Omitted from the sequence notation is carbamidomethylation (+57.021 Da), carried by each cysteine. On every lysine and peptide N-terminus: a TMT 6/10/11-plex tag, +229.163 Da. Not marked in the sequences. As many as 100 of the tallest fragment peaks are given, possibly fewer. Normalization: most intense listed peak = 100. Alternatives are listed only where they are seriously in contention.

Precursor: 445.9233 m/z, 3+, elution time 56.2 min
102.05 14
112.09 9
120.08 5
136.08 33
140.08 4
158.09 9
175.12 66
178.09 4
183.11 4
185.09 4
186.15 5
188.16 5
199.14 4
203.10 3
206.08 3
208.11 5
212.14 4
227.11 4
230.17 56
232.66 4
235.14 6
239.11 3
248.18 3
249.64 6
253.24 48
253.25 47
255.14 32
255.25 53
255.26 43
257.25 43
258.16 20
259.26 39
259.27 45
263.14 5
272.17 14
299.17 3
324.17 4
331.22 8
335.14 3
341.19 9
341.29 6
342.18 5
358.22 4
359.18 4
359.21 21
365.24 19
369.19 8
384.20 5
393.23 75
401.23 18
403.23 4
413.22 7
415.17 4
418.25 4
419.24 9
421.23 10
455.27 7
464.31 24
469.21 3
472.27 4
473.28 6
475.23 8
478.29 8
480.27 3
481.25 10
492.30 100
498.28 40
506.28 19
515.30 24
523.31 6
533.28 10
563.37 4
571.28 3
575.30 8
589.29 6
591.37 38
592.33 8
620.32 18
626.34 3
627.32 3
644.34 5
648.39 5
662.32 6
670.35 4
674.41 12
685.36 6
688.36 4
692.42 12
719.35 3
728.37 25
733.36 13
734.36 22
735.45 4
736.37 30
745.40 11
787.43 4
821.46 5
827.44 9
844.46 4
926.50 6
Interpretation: YVVTEPSRR (confidence 99%)
Chemical formula: C56[13C]4H99N16[15N]O17
Mass error: -2.1 ppm
Stretches of unproven order: none
Peak identities: E immonium = 102.05 | R-NH3 immonium = 112.09 | Y immonium = 136.08 | y1-NH3 = 158.09 | y1 = 175.12 | internal PS = 185.09 | internal VV = 199.14 | whole tag = 230.17 | y4-NH3^2 = 249.64 | y4^2 = 258.16 | y2 = 331.22 | internal PSR = 341.19 | a1 = 365.24 | b1 = 393.23 | y3-NH3 = 401.23 | y3 = 418.25 | a2 = 464.31 | y8^2 = 472.27 | b2 = 492.30 | y4-NH3 = 498.28 | y4 = 515.30 | a3 = 563.37 | b3 = 591.37 | y5-H2O = 626.34 | y5-NH3 = 627.32 | y5 = 644.34 | b4-H2O = 674.41 | b4 = 692.42 | y6-NH3 = 728.37 | y6 = 745.40 | b5 = 821.46 | y7-NH3 = 827.44 | y7 = 844.46 | y8-NH3 = 926.50

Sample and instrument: The origin of the sample is Mytilus galloprovincialis. Digestion: trypsin. Instrument for these spectra: LTQ Orbitrap Elite.